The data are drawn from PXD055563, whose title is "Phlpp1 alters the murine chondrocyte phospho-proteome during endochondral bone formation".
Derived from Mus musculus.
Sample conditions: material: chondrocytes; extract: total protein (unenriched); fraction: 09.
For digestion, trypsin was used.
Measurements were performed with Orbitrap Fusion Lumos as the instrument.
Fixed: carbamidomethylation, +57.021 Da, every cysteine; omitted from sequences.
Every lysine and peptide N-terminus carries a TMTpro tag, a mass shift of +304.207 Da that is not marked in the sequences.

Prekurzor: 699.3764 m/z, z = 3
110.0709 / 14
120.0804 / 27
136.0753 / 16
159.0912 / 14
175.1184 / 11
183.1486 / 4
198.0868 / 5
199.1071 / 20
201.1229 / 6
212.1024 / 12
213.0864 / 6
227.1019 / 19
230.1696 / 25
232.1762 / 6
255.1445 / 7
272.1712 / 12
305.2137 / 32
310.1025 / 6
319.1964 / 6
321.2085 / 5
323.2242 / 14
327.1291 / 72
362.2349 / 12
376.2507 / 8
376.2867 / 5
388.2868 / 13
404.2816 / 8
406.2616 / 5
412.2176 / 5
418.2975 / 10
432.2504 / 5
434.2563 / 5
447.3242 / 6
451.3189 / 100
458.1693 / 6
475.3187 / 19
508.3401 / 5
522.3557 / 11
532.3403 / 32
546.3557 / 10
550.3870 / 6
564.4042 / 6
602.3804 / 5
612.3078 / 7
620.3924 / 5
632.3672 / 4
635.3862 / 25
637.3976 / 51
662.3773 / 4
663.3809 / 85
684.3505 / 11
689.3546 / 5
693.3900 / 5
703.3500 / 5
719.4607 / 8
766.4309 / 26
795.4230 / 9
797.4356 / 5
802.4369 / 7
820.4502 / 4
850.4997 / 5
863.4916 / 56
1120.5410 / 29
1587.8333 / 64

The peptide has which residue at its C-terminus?
Residue: lysine (K).

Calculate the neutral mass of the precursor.
Take the m/z, subtract 1.00728, multiply what remains by 3, and you get 2095.107 Da.

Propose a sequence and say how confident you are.
  GIGMMPNDIPEWK (0.99)

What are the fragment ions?
mz,ion
159.09,imm. W
199.11,PE-CO internal
212.10,PN internal
227.10,PE internal
305.21,whole tag
327.13,PND internal
362.23,b1
432.25,y4++
447.32,a2
451.32,y1
458.17,MPND internal
475.32,b2
532.34,b3
635.39,a4
637.40,y2
663.38,b4
863.49,y4
1120.54,b8